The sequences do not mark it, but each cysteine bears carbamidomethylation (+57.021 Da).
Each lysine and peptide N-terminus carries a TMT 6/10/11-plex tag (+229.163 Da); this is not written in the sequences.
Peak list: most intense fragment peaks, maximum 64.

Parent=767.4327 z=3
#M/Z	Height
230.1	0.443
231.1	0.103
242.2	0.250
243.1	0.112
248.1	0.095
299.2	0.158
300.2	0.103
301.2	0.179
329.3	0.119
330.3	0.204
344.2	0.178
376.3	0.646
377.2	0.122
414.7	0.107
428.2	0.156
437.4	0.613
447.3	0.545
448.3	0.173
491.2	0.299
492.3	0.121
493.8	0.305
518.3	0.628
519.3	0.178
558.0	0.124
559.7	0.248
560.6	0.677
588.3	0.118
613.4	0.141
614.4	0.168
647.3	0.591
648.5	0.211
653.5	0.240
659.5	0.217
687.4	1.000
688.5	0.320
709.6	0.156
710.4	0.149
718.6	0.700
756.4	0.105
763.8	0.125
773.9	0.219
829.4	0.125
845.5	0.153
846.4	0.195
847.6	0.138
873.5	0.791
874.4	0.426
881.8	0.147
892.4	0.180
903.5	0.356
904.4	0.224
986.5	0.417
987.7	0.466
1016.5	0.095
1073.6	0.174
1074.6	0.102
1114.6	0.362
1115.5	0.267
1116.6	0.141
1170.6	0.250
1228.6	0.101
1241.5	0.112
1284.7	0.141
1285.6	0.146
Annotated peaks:
y1: 376.3
y1 M+1: 377.2
b5++: 437.4
y2: 447.3
y2 M+1: 448.3
b2: 491.2
b2 M+1: 492.3
b6++: 493.8
y3: 518.3
y3 M+1: 519.3
b3: 588.3
b8++: 614.4
y4: 647.3
y4 M+1: 648.5
b4: 687.4
b4 M+1: 688.5
y5: 718.6
a5: 845.5
y6: 846.4
b5: 873.5
b5 M+1: 874.4
y7: 903.5
y7 M+1: 904.4
b6: 986.5
y8: 1016.5
y9: 1073.6
y9 M+1: 1074.6
b7: 1114.6
b7 M+1: 1115.5
b9: 1284.7
Putative peptide: TCPVWLQLGLGQAEAAK
Conf.: 99%
Close rivals: none
Formula: C98[13C]8H172N24[15N]2O28S; Precursor mass error: -0.1 ppm; Share of listed intensity explained: 62%; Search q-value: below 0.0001; Source protein: Ras and Rab interactor 3 (Rin3, P59729); Protein positions: 59-75

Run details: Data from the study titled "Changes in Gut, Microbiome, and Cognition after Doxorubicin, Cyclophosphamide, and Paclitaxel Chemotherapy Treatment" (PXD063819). Sample organism: Mus musculus. Digestion enzyme: trypsin. Instrument | Orbitrap Eclipse. The fragment scans are low resolution (about ±0.5 m/z).